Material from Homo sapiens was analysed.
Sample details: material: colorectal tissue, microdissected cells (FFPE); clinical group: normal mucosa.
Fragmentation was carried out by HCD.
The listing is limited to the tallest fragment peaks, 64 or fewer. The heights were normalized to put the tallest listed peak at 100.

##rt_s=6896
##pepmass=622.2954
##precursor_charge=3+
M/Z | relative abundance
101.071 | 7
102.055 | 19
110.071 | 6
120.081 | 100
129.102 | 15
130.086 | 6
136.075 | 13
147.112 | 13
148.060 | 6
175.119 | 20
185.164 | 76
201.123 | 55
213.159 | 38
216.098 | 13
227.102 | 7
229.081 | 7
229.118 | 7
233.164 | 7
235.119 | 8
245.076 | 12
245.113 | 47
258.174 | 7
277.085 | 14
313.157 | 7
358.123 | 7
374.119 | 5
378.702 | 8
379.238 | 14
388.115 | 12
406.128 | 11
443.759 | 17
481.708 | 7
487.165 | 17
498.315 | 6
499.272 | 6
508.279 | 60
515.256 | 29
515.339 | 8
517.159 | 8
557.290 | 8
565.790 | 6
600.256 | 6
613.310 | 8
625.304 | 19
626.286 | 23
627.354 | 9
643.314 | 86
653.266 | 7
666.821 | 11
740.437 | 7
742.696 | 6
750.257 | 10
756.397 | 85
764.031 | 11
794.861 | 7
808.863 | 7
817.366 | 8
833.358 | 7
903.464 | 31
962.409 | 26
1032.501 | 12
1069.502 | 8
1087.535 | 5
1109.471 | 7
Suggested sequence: LVSQEEM[Oxidation]EFIQRGGPE
Chance of being right: 0.99
Chemical formula: C79H125N21O29S; Mass error: -1.6 ppm; Intensity explained: 61%; Source protein: Alpha-ketoglutarate dehydrogenase component 4 (KGD4, P82909); Location: 88-103; Organism: Homo sapiens; Neutral mass: 1863.864 Da
Assignments: y1 = 148.06, y2 = 245.11, y5 = 515.26, y6 = 643.31, y7 = 756.40, y7²⁺ = 378.70, y8 = 903.46, y9 = 1032.50, b2 = 213.16, b5 = 557.29, b7 = 833.36, b8 = 962.41, b9 = 1109.47, y2-H2O = 227.10, y6-H2O = 625.30, y6-NH3 = 626.29, y6-H2O²⁺ = 313.16, a2 = 185.16, internal SQ = 216.10, internal EM[Oxidation] = 277.09, internal EEM[Oxidation]-H2O = 388.12, internal EEM[Oxidation] = 406.13, immonium Q = 101.07, immonium E = 102.06, immonium F = 120.08